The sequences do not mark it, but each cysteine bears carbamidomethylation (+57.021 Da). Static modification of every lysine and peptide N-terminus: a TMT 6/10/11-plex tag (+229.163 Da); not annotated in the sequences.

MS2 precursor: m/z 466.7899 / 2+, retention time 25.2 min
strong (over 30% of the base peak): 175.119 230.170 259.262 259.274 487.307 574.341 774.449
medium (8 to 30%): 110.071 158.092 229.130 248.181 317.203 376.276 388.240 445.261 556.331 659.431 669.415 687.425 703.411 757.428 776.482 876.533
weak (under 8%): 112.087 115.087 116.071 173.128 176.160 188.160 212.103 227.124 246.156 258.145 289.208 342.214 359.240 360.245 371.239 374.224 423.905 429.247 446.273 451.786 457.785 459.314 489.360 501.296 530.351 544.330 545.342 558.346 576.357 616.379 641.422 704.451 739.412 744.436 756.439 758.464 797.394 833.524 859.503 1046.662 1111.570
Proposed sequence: SAVSIAR
Confidence: firm
Mods: only the fixed ones; Error: -0.1 ppm; Protein: Uncharacterized protein YdcI (ydcI, O31489); Location: 437-443; Precursor neutral mass: 931.565 Da; Order not shown by the fragments: none
Labelled peaks: 574.341 (b4+), 175.119 (y1+), 230.170 (whole tag), 487.307 (b3+), 556.331 (b4-H2O+), 388.240 (b2+), 687.425 (b5+), 229.130 (y2-NH3+), 158.092 (y1-NH3+), 669.415 (b5-H2O+), 659.431 (a5+), 317.203 (b1+), 758.464 (b6+), 616.379 (y6+), 545.342 (y5+), 360.245 (a2+), 459.314 (a3+), 289.208 (a1+), 457.785 (precursor-H2O++), 246.156 (y2+), 446.273 (y4+), 112.087 (imm(R-NH3)), 429.247 (y4-NH3+), 359.240 (y3+), 342.214 (y3-NH3+), 258.145 (internal AVS)

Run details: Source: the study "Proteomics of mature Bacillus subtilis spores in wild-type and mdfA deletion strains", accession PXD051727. The sample under study is from Bacillus subtilis PY79. Sample details: strain: PY79; material: mature spores; extract: high pH reversed-phase peptide fraction; fraction: 5. Cleavage enzyme: trypsin. For these measurements the instrument was Orbitrap Fusion.